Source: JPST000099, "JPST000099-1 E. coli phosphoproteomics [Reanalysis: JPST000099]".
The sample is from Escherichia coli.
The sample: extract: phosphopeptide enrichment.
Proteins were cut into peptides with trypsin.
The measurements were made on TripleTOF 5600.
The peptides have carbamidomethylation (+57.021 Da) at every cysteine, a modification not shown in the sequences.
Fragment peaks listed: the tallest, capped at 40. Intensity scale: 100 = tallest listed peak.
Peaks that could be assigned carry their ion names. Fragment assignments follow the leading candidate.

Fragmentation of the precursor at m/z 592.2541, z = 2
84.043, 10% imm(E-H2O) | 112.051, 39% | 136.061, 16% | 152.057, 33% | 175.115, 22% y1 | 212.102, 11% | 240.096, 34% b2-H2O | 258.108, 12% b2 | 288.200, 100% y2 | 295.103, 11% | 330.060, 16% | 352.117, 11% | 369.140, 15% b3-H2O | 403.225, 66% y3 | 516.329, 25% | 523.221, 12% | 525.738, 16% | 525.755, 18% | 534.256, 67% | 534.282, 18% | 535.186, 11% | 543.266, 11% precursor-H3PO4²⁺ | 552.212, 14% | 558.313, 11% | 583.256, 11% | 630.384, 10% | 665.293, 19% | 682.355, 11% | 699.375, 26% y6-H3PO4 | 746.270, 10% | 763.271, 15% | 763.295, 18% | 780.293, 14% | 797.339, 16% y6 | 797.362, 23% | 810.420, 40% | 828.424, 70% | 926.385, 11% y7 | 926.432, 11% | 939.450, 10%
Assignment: EQES[Phospho]NLDLR
Match confidence: 0.99
Modified residues: phosphorylation on S4
Elemental formula: C44H75N14O22P
Calculated mass: 1182.4918 Da
Mass error: +1.6 ppm
Intensity explained: 35%
Cleavages seen: 5 of 8
Species: Escherichia coli
Neutral mass: 1182.494 Da
Stretches of unproven order: E1-Q2, S4-L6